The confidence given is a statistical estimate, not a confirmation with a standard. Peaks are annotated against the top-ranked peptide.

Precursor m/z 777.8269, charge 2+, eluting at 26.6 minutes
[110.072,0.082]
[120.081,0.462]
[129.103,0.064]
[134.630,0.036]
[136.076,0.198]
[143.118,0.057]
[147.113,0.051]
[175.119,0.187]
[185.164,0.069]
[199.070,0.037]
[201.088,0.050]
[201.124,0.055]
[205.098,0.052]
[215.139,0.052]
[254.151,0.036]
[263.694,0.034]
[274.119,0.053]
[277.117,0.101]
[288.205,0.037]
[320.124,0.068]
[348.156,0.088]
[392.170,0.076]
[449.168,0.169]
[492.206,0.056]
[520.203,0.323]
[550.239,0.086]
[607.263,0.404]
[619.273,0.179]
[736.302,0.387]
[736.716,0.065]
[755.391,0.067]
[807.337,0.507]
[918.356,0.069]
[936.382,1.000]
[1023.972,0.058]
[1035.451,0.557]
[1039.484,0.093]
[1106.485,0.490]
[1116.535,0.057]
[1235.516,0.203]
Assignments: y_1+ +R = 175.12, y_3+ +GC(+57.02) = 392.17, y_5+ +SA = 550.24, y_6+ +G = 607.26, y_7+ +E = 736.30, y_8+ +A = 807.34, y_9+ +E = 936.38, y_10+ +V = 1035.45, y_11+ +A = 1106.49, y_12+ +E = 1235.52, b_3+ +N(+0.98)GF = 320.12, b_4+ +E = 449.17, b_5+ +A = 520.20, b_6+ +V = 619.27, a_5+ = 492.21, internal EA = 201.09, internal GF = 205.10, internal FE = 277.12, internal FEA = 348.16, imm F = 120.08
Peptide: N(+0.98)GFEAVEAEGSAGC(+57.02)R (near certain)
Mods: deamidation on N1 and carbamidomethylation on C14
Formula: C62H95N19O26S
Monoisotopic mass: 1553.6416 Da
Error: -1.5 ppm
Intensity explained: 81%
Bond coverage: 10 of 14
Protein match: rRNA N(6)-adenosine-methyltransferase ZCCHC4 (ZCCHC4, Q9H5U6)
Protein's organism: Homo sapiens
Residues the ladder does not order: N1-F3, S11-A12, G13-C14

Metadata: Derived from Homo sapiens. Experimental condition: run type: fraction series; strain: Hep3B; material: cells; health: hepatocellular carcinoma; method: Q Exactive, data-dependent LC-MS/MS; fraction: fraction 14. MS2 fragmentation method: HCD.